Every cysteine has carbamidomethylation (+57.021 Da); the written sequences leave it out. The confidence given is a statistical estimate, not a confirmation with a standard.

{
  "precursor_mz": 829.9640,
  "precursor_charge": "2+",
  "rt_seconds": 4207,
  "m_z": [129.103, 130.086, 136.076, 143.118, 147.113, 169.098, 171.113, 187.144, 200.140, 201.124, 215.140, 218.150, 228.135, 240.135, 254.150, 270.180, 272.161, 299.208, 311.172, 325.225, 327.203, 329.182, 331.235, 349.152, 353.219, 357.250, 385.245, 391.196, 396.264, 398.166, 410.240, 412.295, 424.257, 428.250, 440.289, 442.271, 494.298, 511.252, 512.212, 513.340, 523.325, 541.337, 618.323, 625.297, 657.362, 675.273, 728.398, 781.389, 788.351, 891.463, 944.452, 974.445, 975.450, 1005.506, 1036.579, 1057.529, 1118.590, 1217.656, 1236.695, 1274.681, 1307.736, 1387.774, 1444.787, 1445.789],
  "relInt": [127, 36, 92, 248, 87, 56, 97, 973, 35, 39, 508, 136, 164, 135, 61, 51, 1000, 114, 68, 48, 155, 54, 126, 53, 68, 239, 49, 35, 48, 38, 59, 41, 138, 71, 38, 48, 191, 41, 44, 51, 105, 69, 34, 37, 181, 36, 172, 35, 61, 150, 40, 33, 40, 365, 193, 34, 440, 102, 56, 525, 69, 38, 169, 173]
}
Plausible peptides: {"TLGIGVINYAYYLAK": "very strong, 99%"}
Modifications: none | Precursor mass error: +3.3 ppm | Matched intensity: 83% | From protein: Ribonucleoside-diphosphate reductase (nrdA, A0A6L9JM42) | Taxon: Photorhabdus laumondii | Measured neutral mass: 1657.913 Da
Interpreted peaks: 272.161 b3 | 187.144 a2 | 1274.681 y11 | 215.140 b2 | 1118.590 y9 | 1005.506 y8 | 143.118 int(LG-CO) | 357.250 a4 | 494.298 y4 | 657.362 y5 | 1445.789 y13 isotope | 728.398 y6 | 1444.787 y13 | 228.135 int(IN) | 327.203 int(VIN) | 891.463 y7 | 424.257 b5-H2O | 218.150 y2 | 129.103 y1-H2O | 331.235 y3 | 523.325 b6-H2O | 1217.656 y10 | 171.113 int(LG) | 136.076 Imm-Y | 147.113 y1 | 541.337 b6 | 254.150 b3-H2O | 349.152 int(NYA) | 270.180 int(IGV) | 513.340 a6 | 385.245 b4 | 442.271 b5 | 512.212 int(NYAY) | 511.252 int(AYYL) | 201.124 y2-NH3 | 398.166 int(YAY) | 1387.774 y12 | 130.086 y1-NH3 | 200.140 y2-H2O | 391.196 int(INY)

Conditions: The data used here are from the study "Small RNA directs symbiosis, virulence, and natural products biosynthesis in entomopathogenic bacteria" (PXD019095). Derived from Photorhabdus laumondii. Proteins were cut into peptides with trypsin. Source instrument: Q Exactive.